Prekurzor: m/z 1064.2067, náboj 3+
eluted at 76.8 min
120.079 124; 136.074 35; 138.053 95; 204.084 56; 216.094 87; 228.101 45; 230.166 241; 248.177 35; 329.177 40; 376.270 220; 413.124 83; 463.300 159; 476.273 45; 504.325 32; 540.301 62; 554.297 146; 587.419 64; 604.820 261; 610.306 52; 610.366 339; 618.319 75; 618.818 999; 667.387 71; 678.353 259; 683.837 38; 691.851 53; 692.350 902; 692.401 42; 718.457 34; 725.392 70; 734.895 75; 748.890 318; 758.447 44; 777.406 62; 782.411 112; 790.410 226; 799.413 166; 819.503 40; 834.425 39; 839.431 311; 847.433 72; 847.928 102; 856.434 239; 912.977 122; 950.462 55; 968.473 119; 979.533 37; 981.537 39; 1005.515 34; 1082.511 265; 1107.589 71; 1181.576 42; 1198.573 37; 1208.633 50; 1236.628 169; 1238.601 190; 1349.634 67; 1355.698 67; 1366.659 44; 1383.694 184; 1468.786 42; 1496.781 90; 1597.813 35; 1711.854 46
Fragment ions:
mz,ion
618.818,b6^2
692.350,b7^2
610.366,y3
748.890,b8^2
839.431,y6
1082.511,y8
230.166,tag ion
856.434,b10^2
790.410,b9-18^2
376.270,y1
1238.601,y10
1383.694,b7
1236.628,b6
799.413,b9^2
463.300,y2
554.297,b5^2
120.079,Imm-F
912.977,b11^2
968.473,y7
782.411,y5
847.928,b10-18^2 iso1
1496.781,b8
216.094,internal TN
847.433,b10-18^2
1107.589,b5
725.392,y4
1349.634,y11-17
1355.698,a7
587.419,b1
950.462,y7-18
610.306,b6-17^2
1208.633,a6
1711.854,b10
1366.659,y11
1468.786,a8
1181.576,y9
329.177,internal ITN
819.503,b3
683.837,y11^2
979.533,b4
1597.813,b9
1005.515,b13^2
718.457,b2
Call: (+229.16)-K(+229.16)MTC(+57.02)QEFITNLQGVNEGGDFSK(+229.16) 0.99
Precursor error: -13.3 ppm | Intensity explained: 82% | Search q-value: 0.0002 | Source protein: PH and SEC7 domain-containing protein 3 (Psd3, Q2PFD7) | Taxon: Mus musculus | Observed mass: 3189.598 Da

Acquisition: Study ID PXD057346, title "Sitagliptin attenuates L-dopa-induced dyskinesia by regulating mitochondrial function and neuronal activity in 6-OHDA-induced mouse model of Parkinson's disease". Biological source: Mus musculus. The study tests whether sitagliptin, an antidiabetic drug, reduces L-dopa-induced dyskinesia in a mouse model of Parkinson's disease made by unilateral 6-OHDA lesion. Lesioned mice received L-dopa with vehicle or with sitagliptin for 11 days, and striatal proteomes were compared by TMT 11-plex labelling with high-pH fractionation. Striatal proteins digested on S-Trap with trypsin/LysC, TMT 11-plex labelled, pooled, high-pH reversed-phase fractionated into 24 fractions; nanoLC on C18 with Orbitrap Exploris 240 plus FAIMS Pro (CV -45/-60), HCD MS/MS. The sample: run type: fraction series; material: striatum; mixed conditions: vehicle + L-dopa and sitagliptin + L-dopa; fraction: fraction 11. Enzymatic digestion was performed using trypsin. Instrument and fragmentation method: Orbitrap Exploris 240, HCD.